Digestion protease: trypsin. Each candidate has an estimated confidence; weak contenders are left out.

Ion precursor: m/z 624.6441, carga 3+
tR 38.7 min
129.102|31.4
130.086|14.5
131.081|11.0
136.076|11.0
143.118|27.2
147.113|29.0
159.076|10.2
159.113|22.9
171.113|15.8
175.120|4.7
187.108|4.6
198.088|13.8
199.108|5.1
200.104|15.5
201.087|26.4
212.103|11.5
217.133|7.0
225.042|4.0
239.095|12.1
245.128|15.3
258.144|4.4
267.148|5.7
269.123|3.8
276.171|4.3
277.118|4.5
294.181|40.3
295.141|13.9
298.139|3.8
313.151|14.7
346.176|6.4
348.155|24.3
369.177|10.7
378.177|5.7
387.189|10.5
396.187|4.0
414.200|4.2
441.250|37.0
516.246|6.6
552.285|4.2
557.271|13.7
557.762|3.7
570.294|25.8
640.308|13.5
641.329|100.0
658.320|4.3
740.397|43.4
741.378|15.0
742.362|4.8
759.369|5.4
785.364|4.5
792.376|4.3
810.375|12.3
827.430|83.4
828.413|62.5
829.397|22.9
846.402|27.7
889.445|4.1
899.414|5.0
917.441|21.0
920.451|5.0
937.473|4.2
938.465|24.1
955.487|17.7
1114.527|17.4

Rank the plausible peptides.
FPTPNTTSAQSVAEFFK
Match probability: 0.98

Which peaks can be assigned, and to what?
mz,ion
129.102,y1-H2O
130.086,y1-NH3
131.081,internal SA-CO
143.118,internal VA-CO
147.113,y1
159.076,internal SA
159.113,internal SV-CO
171.113,internal VA
187.108,internal SV
199.108,internal PT
200.104,internal AQ
201.087,internal AE
212.103,internal PN
217.133,a2
245.128,b2
258.144,internal SVA
276.171,y2-H2O
277.118,internal EF
294.181,y2
295.141,internal TPN-H2O
313.151,internal TPN
346.176,b3
348.155,internal AEF
387.189,internal SVAE
414.200,internal TPNT
441.250,y3
552.285,y4-H2O
557.271,b5
570.294,y4
640.308,b6-H2O
641.329,y5
658.320,b6
740.397,y6
759.369,b7
827.430,y7
846.402,b8
889.445,a9
917.441,b9
937.473,y8-H2O
938.465,y8-NH3
955.487,y8

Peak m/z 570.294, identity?
The peak at m/z 570.294 is assigned to y4, which represents the last 4 residues (EFFK), charge 1+.

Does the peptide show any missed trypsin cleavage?
The peptide contains none.

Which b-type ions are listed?
b2, b3, b5, b6, b7, b8 and b9.

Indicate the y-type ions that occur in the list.
y1, y2, y3, y4, y5, y6, y7 and y8.